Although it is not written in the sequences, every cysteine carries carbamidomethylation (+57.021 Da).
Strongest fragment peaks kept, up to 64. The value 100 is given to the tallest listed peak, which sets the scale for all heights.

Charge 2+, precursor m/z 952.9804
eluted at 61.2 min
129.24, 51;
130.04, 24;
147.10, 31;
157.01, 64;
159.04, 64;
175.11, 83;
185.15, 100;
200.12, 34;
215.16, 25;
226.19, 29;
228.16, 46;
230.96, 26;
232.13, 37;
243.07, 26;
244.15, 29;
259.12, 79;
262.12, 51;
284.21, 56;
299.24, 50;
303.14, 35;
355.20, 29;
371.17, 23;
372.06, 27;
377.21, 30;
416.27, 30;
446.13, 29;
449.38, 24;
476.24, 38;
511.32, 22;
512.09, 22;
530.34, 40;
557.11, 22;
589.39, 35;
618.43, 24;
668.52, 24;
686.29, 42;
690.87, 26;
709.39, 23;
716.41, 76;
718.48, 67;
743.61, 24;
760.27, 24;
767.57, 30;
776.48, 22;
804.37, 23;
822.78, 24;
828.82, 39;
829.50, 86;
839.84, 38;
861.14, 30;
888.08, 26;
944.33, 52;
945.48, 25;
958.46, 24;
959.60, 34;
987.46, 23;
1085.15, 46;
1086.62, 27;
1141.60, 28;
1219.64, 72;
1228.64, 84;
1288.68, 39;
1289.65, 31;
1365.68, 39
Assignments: y1 +R = 175.11 | y2 +K = 303.14 | y3 +L = 416.27 | y4 +N = 530.34 | y5 +W = 716.41 | y6 +I = 829.50 | y7 +E = 958.46 | y8 +Q = 1086.62 | y10 +SD = 1288.68 | y11^2 +M[+15.9949] = 718.48 | y14^2 +VAD = 861.14 | b2 +AL = 185.15 | b3 +V = 284.21 | b4 +A = 355.20 | y11-H2O^2 = 709.39 | b7-H2O = 686.29 | a2 or y1-H2O = 157.01 | p-H2O^2 = 944.33 | Imm-W = 159.04 | y10 isotope = 1289.65
ID: ALVADM[+15.9949]SDQEIWNLKR (99%)
Chemical formula: C82H133N23O27S
Calculated mass: 1903.9462 Da
Matched intensity: 40%
Bond coverage: 13 of 15
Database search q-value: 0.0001
Source protein: Pyruvate dehydrogenase E1 component (aceE, A0R0B0)
Precursor neutral mass: 1903.946 Da
Stretches of unproven order: A1-L2, S7-D8

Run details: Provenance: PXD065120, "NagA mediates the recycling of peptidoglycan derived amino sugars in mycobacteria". The sample was taken from Mycolicibacterium smegmatis. Conditions of this sample: material: whole cells; medium: Middlebrook 7H9; time: mid-exponential phase (OD600 0.8); genotype: nagA deletion mutant. Peptides were generated by digestion with trypsin. Measured on Orbitrap Fusion. The fragment scans are low resolution (about ±0.5 m/z).